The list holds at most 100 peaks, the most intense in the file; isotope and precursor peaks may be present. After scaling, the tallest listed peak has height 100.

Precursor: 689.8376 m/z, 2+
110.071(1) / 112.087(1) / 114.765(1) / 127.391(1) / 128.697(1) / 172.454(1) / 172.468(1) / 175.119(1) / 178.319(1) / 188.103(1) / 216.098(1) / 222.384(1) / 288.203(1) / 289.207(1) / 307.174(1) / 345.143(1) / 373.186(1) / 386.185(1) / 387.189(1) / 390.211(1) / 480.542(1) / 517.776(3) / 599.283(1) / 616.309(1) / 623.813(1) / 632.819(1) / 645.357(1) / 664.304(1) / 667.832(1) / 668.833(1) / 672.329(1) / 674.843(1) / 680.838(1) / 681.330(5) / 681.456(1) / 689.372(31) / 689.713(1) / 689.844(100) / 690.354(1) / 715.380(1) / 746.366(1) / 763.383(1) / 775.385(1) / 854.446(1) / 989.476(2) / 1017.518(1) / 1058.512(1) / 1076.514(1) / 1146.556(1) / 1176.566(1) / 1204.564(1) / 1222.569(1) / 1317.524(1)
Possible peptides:
1. NTEYRVPESQR, probability 0.99
Theoretical neutral mass: 1377.6637 Da | Error: -2.2 ppm | Matched intensity: 76% | Backbone bonds with an ion: 8 of 10 | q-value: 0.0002 | Precursor neutral mass: 1377.661 Da
Labelled peaks: 689.844 = parent^2+ | 681.330 = parent-NH3^2+ | 517.776 = y8^2+ | 989.476 = b8 | 616.309 = y5 | 175.119 = y1 | 680.838 = parent-H2O^2+ | 390.211 = y3 | 1204.564 = b10 | 1017.518 = y8-NH3 | 715.380 = y6 | 763.383 = b6 | 216.098 = b2 | 854.446 = y7-NH3 | 1076.514 = b9 | 664.304 = b5 | 1146.556 = y9-NH3 | 1176.566 = a10 | 599.283 = y5-NH3 | 632.819 = y10^2+ | 1058.512 = b9-H2O | 623.813 = y10-H2O^2+ | 188.103 = a2 | 345.143 = b3 | 373.186 = y3-NH3 | 112.087 = imm R-NH3

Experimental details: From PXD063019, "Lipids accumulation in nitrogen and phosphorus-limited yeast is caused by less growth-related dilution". Species listed for the study: Yarrowia lipolytica and Rhodotorula toruloides. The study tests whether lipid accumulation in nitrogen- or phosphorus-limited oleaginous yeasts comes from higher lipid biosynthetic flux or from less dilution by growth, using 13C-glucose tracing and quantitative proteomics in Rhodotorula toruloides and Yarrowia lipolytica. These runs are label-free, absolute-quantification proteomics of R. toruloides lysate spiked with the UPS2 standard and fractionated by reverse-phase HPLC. Conditions of this sample: strain: IFO0880; material: cells; method: label-free data-dependent acquisition, Orbitrap Fusion Lumos. The peptides come from proteins digested with trypsin. Method used for fragmentation: HCD.